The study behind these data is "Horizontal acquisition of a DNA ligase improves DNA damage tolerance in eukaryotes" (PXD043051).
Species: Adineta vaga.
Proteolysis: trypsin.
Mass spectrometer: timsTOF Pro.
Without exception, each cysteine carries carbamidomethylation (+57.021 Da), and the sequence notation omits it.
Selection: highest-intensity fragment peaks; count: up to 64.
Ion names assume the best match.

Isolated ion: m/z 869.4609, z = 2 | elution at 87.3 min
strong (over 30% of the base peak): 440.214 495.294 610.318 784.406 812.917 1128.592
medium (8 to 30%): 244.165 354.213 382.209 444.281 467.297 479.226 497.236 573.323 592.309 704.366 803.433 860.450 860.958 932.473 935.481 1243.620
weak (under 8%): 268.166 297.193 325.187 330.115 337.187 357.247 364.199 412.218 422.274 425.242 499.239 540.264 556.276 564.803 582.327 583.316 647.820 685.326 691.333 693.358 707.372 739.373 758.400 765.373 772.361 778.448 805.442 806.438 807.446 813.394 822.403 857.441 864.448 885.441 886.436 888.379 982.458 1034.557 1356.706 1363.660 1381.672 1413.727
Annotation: {"244.165": "y2", "268.166": "b3", "297.193": "a4", "325.187": "b4", "354.213": "a5", "357.247": "y3", "364.199": "b5-H2O", "382.209": "b5", "425.242": "internal LDPV", "440.214": "internal PGGLD", "444.281": "y4", "467.297": "a6", "495.294": "b6", "556.276": "internal PVEVM", "564.803": "y10²⁺", "573.323": "y5", "582.327": "a7", "592.309": "b7-H2O", "610.318": "b7", "685.326": "internal PVEVME", "704.366": "y6", "707.372": "b8", "778.448": "a9", "784.406": "y15²⁺", "803.433": "y7", "806.438": "b9", "812.917": "y16²⁺", "860.450": "prec-H2O²⁺", "860.958": "prec-H2O²⁺+i", "932.473": "y8", "935.481": "b10", "1034.557": "b11", "1128.592": "y10", "1243.620": "y11", "1356.706": "y12", "1363.660": "b14-H2O", "1381.672": "b14", "1413.727": "y13"}
Plausible peptides:
- LGPGGLDPVEVMESLPK, 99%
Chemical formula: C77H128N18O25S
Theoretical neutral mass: 1736.9019 Da
Bonds covered: 15 of 16
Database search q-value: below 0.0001